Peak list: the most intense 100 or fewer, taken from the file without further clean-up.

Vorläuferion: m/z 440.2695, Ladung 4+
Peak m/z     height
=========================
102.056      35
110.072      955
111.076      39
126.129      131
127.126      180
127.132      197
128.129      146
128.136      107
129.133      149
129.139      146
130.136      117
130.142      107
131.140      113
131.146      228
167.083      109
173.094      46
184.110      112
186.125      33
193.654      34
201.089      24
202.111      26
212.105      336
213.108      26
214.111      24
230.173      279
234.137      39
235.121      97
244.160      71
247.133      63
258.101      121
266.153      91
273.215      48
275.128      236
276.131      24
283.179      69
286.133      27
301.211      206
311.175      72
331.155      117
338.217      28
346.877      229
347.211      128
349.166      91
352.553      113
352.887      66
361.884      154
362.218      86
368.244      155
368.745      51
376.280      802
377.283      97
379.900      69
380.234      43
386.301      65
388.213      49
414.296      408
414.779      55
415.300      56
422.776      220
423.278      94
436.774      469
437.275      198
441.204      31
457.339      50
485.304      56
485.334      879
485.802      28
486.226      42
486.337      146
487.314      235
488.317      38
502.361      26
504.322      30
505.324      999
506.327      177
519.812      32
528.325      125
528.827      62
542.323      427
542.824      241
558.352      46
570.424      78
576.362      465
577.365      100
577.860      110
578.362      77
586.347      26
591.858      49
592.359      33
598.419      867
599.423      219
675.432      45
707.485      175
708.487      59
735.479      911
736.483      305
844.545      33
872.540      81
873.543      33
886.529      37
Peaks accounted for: 102.056 immonium E; 110.072 immonium H; 111.076 immonium H M+1; 126.129 tag reporter; 127.126 tag reporter; 127.132 tag reporter; 128.129 tag reporter; 128.136 tag reporter; 129.133 tag reporter; 129.139 tag reporter; 130.136 tag reporter; 130.142 tag reporter; 131.140 tag reporter; 131.146 tag reporter; 173.094 internal AE-CO; 184.110 internal PN-CO; 201.089 internal AE; 212.105 internal PN; 213.108 internal PN M+1; 230.173 whole tag; 235.121 internal HP; 244.160 y(2)-H2O++; 247.133 internal HH-CO; 273.215 a(1); 275.128 internal HH; 276.131 internal HH M+1; 301.211 b(1); 311.175 internal PNV; 338.217 y(4)++; 349.166 internal HPN; 361.884 b(8)+++; 362.218 b(8)+++ M+1; 368.244 b(5)++; 368.745 b(5)++ M+1; 376.280 y(1); 377.283 y(1) M+1; 386.301 a(2); 388.213 internal IHH; 414.296 b(2); 415.300 b(2) M+1; 436.774 b(6)++; 437.275 b(6)++ M+1; 457.339 a(3); 485.304 b(7)++; 485.334 b(3); 485.802 b(7)++ M+1; 486.226 internal HHPN; 486.337 b(3) M+1; 487.314 y(2)-H2O; 488.317 y(2)-H2O M+1; 505.324 y(2); 506.327 y(2) M+1; 542.323 b(8)++; 542.824 b(8)++ M+1; 558.352 y(3)-H2O; 570.424 a(4); 576.362 y(3); 577.365 y(3) M+1; 591.858 b(9)++; 592.359 b(9)++ M+1; 598.419 b(4); 599.423 b(4) M+1; 675.432 y(4); 707.485 a(5); 708.487 a(5) M+1; 735.479 b(5); 736.483 b(5) M+1; 844.545 a(6); 872.540 b(6); 873.543 b(6) M+1; 886.529 y(6)
Call: [+229.1629]-AIAIHHPNVAEK[+229.1629] (confidence 99%)
PTMs: a TMT 6/10/11-plex tag on the N-terminus and a TMT 6/10/11-plex tag on K12
Elemental formula: C74[13C]8H134N20[15N]2O20
Theoretical neutral mass: 1757.0354 Da
Explained intensity: 86%
Bonds covered: 11 of 11
From protein: Protease 1 (P15636)
Protein's organism: Achromobacter lyticus
Precursor neutral mass: 1757.049 Da
Specificity: one end was not made by the enzyme
Order not fixed by the main ion series: none

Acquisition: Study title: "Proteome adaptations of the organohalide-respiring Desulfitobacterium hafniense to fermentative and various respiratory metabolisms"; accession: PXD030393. The sample material stems from Desulfitobacterium hafniense DCB-2. Experimental condition: strain: DCB-2; material: cells; extract: OFF-Gel peptide fraction; fraction: 10. Enzyme used for proteolysis: trypsin. Tandem mass spectra were obtained on Orbitrap Fusion Lumos by means of HCD fragmentation.